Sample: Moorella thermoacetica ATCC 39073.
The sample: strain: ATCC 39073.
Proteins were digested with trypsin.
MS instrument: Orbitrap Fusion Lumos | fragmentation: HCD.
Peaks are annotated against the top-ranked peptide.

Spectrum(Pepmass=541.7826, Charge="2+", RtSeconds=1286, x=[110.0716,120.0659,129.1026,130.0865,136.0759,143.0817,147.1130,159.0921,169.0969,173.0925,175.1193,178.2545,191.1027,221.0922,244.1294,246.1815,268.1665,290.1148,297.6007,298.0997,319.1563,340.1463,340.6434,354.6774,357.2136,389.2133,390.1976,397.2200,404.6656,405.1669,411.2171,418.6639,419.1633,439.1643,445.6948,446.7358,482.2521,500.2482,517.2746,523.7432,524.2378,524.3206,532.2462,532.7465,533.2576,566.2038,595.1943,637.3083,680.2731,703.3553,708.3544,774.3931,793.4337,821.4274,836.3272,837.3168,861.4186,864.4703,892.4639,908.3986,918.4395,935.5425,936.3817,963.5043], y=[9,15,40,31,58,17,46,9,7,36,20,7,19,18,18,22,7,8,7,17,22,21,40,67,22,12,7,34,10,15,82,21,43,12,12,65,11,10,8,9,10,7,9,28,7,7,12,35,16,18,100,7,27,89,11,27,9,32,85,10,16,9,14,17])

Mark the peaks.
821.4274 [b7] | 892.4639 [b8] | 411.2171 [b7(2+)] | 354.6774 [b6(2+)] | 446.7358 [b8(2+)] | 173.0925 [y2-H2O] | 637.3083 [b5] | 864.4703 [a8] | 793.4337 [a7] | 319.1563 [b5(2+)] | 357.2136 [y4-H2O] | 191.1027 [y2] | 244.1294 [y3-H2O] | 963.5043 [b9] | 143.0817 [int. AA] | 120.0659 [y1] | 482.2521 [b9(2+)] | 500.2482 [int. RVED] | 110.0716 [imm(H)]

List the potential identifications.
HRVEDALAAT (confidence 98%)

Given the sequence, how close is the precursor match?
-0.9 ppm, based on a calculated m/z of 541.7831.

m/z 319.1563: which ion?
m/z 319.1563 is b5(2+): the first 5 residues (HRVED), charge 2+.

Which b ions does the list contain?
b5, b6, b7, b8 and b9.

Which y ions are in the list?
y1 and y2.